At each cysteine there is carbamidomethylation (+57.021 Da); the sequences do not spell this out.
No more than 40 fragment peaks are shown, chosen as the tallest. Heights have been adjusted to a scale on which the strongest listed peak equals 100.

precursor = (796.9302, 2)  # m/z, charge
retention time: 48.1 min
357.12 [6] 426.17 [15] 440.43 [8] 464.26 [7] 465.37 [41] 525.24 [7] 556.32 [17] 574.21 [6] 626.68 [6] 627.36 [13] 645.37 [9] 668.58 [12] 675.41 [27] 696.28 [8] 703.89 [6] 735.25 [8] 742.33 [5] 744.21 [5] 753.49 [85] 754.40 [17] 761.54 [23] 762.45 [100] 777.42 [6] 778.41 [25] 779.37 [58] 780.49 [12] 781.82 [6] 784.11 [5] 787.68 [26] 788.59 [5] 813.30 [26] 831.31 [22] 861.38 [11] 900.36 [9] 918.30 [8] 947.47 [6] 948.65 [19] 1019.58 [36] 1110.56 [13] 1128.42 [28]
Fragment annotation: 465.37 = y5, 675.41 = y7, 762.45 = y8, 861.38 = y9, 948.65 = y10, 1019.58 = y11, 703.89 = y15²⁺, 753.49 = y16²⁺, 574.21 = b6, 645.37 = b7, 831.31 = b9, 918.30 = b10, 1128.42 = b12, 556.32 = b6-H2O, 627.36 = b7-H2O, 813.30 = b9-H2O, 900.36 = b10-H2O, 1110.56 = b12-H2O, 787.68 = prec-H2O²⁺
Top hit: SVSSNVASVSPIPAGSK[Label:13C(6)], 0.99
Modifications: a heavy SILAC label on K17
Theoretical neutral mass: 1591.8513 Da
Precursor mass error: -3.4 ppm
Intensity explained: 67%
Bonds covered: 8 of 16
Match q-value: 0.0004
Precursor neutral mass: 1591.846 Da

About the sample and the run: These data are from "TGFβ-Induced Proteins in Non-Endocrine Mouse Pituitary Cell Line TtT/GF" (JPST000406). Organism(s): Mus musculus. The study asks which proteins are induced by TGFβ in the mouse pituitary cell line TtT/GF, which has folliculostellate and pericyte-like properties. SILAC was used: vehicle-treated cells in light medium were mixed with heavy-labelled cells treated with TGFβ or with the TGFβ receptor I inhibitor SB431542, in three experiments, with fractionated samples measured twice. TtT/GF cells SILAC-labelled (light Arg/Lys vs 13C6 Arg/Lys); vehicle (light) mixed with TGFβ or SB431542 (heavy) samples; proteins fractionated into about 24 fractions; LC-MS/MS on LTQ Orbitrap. The protease used was trypsin. Acquired on LTQ Orbitrap. Fragment m/z values are accurate only to about 0.5.